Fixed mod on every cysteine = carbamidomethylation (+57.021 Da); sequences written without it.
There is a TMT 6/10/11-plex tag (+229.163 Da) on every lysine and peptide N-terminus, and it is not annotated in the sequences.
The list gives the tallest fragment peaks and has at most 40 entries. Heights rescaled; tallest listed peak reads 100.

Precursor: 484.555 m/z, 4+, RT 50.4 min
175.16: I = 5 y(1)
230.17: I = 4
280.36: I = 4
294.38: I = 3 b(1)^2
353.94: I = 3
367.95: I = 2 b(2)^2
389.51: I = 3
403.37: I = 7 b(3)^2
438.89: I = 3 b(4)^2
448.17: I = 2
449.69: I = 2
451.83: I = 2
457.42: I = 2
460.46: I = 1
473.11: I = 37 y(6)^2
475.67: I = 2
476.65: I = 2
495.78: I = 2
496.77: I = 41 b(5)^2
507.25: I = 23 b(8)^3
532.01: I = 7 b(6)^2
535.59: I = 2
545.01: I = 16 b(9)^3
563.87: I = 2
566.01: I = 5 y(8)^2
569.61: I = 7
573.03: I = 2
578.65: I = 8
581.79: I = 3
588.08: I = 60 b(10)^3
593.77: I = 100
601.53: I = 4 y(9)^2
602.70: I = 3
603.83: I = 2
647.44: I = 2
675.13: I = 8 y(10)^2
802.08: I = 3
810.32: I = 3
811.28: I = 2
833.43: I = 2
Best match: KFAADAVKLER [0.99]
Molecular formula: C80[13C]12H154N19[15N]3O22 | Monoisotopic mass: 1934.1922 Da | Share of listed intensity explained: 57% | Bond coverage: 9 of 10 | Stretches of unproven order: V7-K8

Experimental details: Species sampled: Homo sapiens. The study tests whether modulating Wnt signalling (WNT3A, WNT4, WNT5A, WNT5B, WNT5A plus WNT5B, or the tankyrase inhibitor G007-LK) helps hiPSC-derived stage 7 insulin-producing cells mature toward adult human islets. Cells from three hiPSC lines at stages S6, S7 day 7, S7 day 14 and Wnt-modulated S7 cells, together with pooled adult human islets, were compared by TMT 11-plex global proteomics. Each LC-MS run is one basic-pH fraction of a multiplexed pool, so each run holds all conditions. Conditions of this sample: run type: fraction series; material: hiPSC-derived pancreatic endocrine cells and adult pancreatic islets (mixed in TMT pool); extract: basic pH reversed-phase peptide fraction. Digestion enzyme: trypsin. Mass spectrometer: Orbitrap Fusion. Fragmentation method: CID. Fragment masses are of low resolution, good to about 0.5 m/z.